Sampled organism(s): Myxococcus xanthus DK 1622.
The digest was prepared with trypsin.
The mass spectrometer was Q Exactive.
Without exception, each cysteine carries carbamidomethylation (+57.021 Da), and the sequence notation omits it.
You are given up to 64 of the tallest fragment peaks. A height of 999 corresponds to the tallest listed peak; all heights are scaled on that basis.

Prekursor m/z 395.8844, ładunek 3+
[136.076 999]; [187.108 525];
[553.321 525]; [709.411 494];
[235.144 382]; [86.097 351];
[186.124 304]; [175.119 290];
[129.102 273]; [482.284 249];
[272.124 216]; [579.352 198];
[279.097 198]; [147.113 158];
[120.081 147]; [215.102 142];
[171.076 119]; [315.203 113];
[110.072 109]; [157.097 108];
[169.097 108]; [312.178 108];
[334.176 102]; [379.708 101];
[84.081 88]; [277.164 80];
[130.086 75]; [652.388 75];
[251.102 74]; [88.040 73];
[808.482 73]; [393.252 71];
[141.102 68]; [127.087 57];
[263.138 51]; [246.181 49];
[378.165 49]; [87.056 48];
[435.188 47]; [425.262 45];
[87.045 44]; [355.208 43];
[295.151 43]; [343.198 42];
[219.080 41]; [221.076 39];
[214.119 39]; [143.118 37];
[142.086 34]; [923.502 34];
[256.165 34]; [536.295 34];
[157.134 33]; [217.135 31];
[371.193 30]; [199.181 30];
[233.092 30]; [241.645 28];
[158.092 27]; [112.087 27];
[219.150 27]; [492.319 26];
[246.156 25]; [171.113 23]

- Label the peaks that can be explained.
  86.097 imm L/I | 88.040 imm D | 110.072 imm H | 112.087 imm R-NH3 | 129.102 int VG-CO | 136.076 imm Y | 143.118 int VA-CO | 157.097 int VG | 158.092 y1-NH3 | 171.113 int VA | 175.119 y1 | 187.108 int DV-CO | 215.102 int DV | 235.144 a2 | 241.645 y4++ | 251.102 int YD-CO | 256.165 int VGV | 263.138 b2 | 272.124 int DVG | 277.164 y5++ | 279.097 int YD | 295.151 y2-NH3 | 312.178 y2 | 355.208 y7++ | 371.193 int DVGV | 378.165 b3 | 425.262 y3 | 435.188 int YDVG | 482.284 y4 | 536.295 y5-NH3 | 553.321 y5 | 652.388 y6 | 709.411 y7 | 808.482 y8 | 923.502 y9

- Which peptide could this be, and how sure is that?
  VYDVGVAGIHR
How sure: 99%

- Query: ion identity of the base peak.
  mz=136.076; ion=imm Y; description=the immonium ion of tyrosine

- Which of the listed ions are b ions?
  b2 and b3.

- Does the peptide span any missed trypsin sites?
  None were missed.

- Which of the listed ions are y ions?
  y1, y2, y3, y4, y5, y6, y7, y8 and y9.